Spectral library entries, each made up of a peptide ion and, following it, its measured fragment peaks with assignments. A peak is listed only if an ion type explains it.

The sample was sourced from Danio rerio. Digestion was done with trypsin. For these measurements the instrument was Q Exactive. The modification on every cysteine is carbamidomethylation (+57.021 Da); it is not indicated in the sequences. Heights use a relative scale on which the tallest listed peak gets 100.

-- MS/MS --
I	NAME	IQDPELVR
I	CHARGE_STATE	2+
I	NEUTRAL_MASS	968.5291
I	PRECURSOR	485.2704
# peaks
70.066, int 31 = immonium P
72.081, int 28 = immonium V
84.045, int 10 = immonium E-H2O
86.097, int 100 = immonium L/I
88.040, int 5 = immonium D
101.071, int 6 = immonium Q
102.056, int 3 = immonium E
158.092, int 1 = y(1)-NH3
175.119, int 12 = y(1)
199.108, int 3 = int PE-CO
213.087, int 2 = int DP
214.155, int 1 = a(2)
216.097, int 1 = int QD-CO
225.123, int 3 = b(2)-NH3
227.102, int 2 = int PE
242.149, int 6 = b(2)
244.093, int 5 = int QD
340.187, int 1 = int PEL
357.176, int 1 = b(3)
387.271, int 4 = y(3)
613.365, int 29 = y(5)
728.394, int 8 = y(6)
839.417, int 1 = y(7)-NH3
856.444, int 1 = y(7)
Match confidence: 99%

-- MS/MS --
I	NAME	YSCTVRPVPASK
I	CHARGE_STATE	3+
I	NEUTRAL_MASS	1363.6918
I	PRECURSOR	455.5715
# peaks
101.108, int 1 = immonium K
129.102, int 15 = y(1)-H2O
130.086, int 10 = y(1)-NH3
133.043, int 3 = immonium C(cam)
136.076, int 100 = immonium Y
141.102, int 2 = int PA-CO
147.113, int 12 = y(1)
169.097, int 3 = int PA
201.123, int 1 = int TV
216.134, int 5 = y(2)-H2O
223.107, int 11 = a(2)
234.144, int 15 = y(2)
248.069, int 2 = int SC
251.103, int 3 = b(2)
256.129, int 3 = int PAS
305.181, int 2 = y(3)
384.223, int 2 = y(4)-H2O
402.234, int 12 = y(4)
477.790, int 2 = y(9)^2
517.257, int 1 = int CTVR
557.804, int 5 = y(10)^2
598.359, int 2 = y(6)
601.322, int 9 = y(11)^2
754.452, int 1 = y(7)
954.568, int 2 = y(9)
Match confidence: 99%

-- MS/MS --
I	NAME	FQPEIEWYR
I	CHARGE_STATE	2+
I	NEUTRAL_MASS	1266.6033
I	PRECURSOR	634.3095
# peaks
101.071, int 10 = immonium Q
102.055, int 10 = immonium E
120.081, int 100 = immonium F
136.075, int 25 = immonium Y
159.091, int 20 = immonium W
175.118, int 8 = y(1)
259.108, int 4 = b(2)-NH3
276.132, int 7 = b(2)
524.261, int 4 = y(3)
766.387, int 8 = y(5)
895.429, int 4 = y(6)
992.480, int 25 = y(7)
Match confidence: 99%

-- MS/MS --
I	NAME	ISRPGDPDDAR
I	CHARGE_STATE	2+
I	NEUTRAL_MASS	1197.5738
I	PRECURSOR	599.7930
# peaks
86.097, int 23 = immonium L/I
112.087, int 6 = immonium R-NH3
157.108, int 2 = y(1)-H2O
158.092, int 5 = y(1)-NH3
173.128, int 10 = a(2)
175.118, int 17 = y(1)
201.123, int 2 = b(2)
229.130, int 3 = y(2)-NH3
246.155, int 100 = y(2)
357.223, int 12 = b(3)
361.182, int 14 = y(3)
556.237, int 2 = y(5)-NH3
573.262, int 45 = y(5)
626.324, int 60 = b(6)
838.406, int 7 = b(8)
842.359, int 11 = y(8)
953.431, int 27 = b(9)
Match confidence: 99%

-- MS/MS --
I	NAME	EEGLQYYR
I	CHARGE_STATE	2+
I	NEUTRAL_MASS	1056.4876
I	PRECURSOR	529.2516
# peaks
84.045, int 23 = immonium E-H2O
86.097, int 100 = immonium L/I
101.071, int 14 = immonium Q
102.055, int 17 = a(1)
136.075, int 29 = immonium Y
143.118, int 26 = int GL-CO
158.092, int 4 = y(1)-NH3
171.113, int 7 = int GL
175.119, int 23 = y(1)
231.097, int 16 = a(2)
241.081, int 16 = b(2)-H2O
242.149, int 3 = int LQ
259.092, int 4 = b(2)
298.102, int 5 = b(3)-H2O
299.171, int 5 = int GLQ
300.155, int 2 = int EGL
321.153, int 5 = y(2)-NH3
338.181, int 14 = y(2)
411.187, int 3 = b(4)-H2O
501.244, int 26 = y(3)
611.291, int 3 = y(4)-H2O
612.273, int 12 = y(4)-NH3
629.302, int 26 = y(4)
742.390, int 3 = y(5)
799.408, int 23 = y(6)
Match confidence: 99%